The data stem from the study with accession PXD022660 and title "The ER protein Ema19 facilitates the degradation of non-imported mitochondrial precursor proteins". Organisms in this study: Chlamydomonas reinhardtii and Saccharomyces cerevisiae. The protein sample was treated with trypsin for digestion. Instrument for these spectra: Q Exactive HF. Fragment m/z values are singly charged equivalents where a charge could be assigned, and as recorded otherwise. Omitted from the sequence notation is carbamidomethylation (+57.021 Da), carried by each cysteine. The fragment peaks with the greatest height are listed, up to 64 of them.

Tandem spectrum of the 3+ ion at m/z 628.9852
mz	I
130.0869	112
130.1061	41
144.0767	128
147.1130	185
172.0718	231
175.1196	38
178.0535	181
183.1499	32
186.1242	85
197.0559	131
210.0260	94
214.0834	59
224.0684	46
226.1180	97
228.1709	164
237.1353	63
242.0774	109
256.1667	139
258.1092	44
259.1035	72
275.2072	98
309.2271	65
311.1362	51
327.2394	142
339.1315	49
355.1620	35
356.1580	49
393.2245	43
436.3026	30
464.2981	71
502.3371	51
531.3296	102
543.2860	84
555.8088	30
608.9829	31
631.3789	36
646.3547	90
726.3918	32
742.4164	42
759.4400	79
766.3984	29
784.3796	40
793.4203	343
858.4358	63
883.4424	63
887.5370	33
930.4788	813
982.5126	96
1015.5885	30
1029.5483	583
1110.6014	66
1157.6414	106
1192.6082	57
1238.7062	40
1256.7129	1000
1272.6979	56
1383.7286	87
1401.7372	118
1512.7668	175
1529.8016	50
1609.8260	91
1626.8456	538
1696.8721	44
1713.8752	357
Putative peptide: [+43.0058]-QSPQEQEQKQENLKK
Reliability: 85%
Mods: carbamylation on the N-terminus
Molecular formula: C77H129N25O30
Calculated monoisotopic mass: 1883.9337 Da
Precursor mass error: +0.0 ppm
Explained intensity: 35%
Bond coverage: 12 of 14
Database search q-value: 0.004
Peak assignments: 130.0869 [y1-NH3] | 144.0767 [a1] | 147.1130 [y1] | 172.0718 [b1] | 242.0774 [b2-NH3] | 259.1035 [b2] | 275.2072 [y2] | 339.1315 [b3-NH3] | 355.1620 [internal PQE] | 356.1580 [b3] | 502.3371 [y4] | 631.3789 [y5] | 742.4164 [y6-NH3] | 759.4400 [y6] | 887.5370 [y7] | 1015.5885 [y8] | 1272.6979 [y10] | 1383.7286 [y11-H2O] | 1401.7372 [y11] | 1512.7668 [y12-NH3] | 1529.8016 [y12] | 1609.8260 [y13-NH3] | 1626.8456 [y13] | 1696.8721 [y14-NH3] | 1713.8752 [y14]